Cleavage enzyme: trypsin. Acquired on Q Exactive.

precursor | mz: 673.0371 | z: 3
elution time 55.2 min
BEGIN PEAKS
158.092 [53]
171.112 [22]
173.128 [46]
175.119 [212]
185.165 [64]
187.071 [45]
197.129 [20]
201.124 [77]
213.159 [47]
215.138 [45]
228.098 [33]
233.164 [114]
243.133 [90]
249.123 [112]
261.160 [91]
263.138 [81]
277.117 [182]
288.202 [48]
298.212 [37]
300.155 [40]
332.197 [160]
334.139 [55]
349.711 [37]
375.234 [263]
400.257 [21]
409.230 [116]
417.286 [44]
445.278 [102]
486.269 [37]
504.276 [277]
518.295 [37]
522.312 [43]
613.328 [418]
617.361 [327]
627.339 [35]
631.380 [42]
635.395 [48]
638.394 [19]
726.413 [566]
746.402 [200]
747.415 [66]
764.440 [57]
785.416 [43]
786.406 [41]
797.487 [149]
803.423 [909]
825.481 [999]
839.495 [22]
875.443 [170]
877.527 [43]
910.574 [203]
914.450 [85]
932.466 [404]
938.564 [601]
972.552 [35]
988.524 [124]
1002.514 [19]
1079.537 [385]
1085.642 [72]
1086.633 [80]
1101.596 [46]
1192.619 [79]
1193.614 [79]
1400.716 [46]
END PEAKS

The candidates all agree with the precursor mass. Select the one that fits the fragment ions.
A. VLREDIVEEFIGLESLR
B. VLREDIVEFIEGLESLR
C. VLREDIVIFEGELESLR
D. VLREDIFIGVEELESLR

C, namely VLREDIVIFEGELESLR. How many b and y ions does each candidate match? 11 for A, 13 for B, 16 for C and 11 for D.

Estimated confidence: 0.99
Fragment assignments: 825.481 b7, 803.423 y7, 938.564 b8, 726.413 b6, 613.328 b5, 932.466 y8, 1079.537 y9, 617.361 y5, 504.276 y4, 375.234 y3, 175.119 y1, 910.574 a8, 746.402 y6, 277.117 FE internal, 797.487 a7, 233.164 IF-CO internal, 249.123 FE-CO internal, 261.160 IF internal, 243.133 EL internal, 914.450 y8-H2O, 1193.614 y10 iso1, 1192.619 y10, 201.124 SL internal, 1085.642 b9, 185.165 a2, 334.139 FEG internal, 158.092 y1-NH3, 288.202 y2, 213.159 b2, 173.128 SL-CO internal, 215.138 EL-CO internal, 187.071 EG internal, 785.416 y7-H2O, 300.155 GEL internal, 486.269 y4-H2O